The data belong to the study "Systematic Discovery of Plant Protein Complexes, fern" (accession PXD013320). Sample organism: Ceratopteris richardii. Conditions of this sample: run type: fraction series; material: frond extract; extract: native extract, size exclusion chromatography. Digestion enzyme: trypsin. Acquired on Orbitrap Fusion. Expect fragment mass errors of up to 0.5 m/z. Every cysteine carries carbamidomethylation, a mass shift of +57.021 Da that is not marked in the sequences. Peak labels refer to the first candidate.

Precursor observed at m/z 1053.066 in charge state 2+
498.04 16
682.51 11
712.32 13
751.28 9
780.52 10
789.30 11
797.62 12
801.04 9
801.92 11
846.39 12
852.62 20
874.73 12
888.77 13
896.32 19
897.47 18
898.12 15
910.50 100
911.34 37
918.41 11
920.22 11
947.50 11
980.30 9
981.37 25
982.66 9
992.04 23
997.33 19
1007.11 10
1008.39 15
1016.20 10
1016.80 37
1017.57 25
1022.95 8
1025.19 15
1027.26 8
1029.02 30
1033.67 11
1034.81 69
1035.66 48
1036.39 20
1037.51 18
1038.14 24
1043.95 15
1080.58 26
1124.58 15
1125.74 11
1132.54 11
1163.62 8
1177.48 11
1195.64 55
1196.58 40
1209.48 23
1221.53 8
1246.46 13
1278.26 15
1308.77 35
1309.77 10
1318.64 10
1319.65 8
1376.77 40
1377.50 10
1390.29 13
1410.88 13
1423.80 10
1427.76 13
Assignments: 910.50 [y8] | 1195.64 [b11] | 1196.58 [b11 iso1] | 911.34 [y8 iso1] | 1308.77 [y12] | 1080.58 [y10] | 981.37 [y9] | 1209.48 [y11] | 896.32 [b8] | 1008.39 [b9-17] | 1043.95 [prec-18^2+] | 1124.58 [b10] | 712.32 [y13^2+] | 682.51 [b6] | 1125.74 [b10 iso1] | 1177.48 [b11-18] | 1309.77 [y12 iso1] | 1423.80 [y13]
Ranking:
- KPLTIEDVEVAPPQQGEVR, very likely
Mods: none
Matched intensity: 38%
Backbone bonds with an ion: 6 of 18
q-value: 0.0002
Protein match: S-(hydroxymethyl)glutathione dehydrogenase (KP509_09G017100, A0A8T2U4W2)
Precursor neutral mass: 2104.117 Da
Residues whose order the peaks leave open: K1-E6, P12-R19